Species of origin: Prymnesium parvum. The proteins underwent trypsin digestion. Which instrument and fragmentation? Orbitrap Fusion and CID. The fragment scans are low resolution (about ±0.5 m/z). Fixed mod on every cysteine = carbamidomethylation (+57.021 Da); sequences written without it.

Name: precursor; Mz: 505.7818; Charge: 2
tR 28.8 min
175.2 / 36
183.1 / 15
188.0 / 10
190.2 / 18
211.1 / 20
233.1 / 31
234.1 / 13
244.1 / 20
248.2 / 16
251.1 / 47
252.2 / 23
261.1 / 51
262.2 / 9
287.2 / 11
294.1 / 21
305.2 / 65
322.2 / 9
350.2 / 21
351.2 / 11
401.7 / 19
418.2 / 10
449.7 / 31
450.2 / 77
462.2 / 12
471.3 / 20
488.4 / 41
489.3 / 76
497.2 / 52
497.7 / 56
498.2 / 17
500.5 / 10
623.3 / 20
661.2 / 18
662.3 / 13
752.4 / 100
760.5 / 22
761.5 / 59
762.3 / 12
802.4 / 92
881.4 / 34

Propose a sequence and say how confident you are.
LHVSDGAALK (confidence 0.95)

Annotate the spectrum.
233.1 is b2-H2O | 251.1 is b2 | 305.2 is b6++ | 322.2 is a3 | 350.2 is b3 | 449.7 is y9++ | 497.2 is parent-H2O++ | 497.7 is parent-NH3++ | 661.2 is y7 | 760.5 is y8

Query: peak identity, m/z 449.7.
Assignment for m/z 449.7: y9++, i.e. the last 9 residues (HVSDGAALK), charge 2+.

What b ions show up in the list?
b2, b3 and b6.

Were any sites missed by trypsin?
No.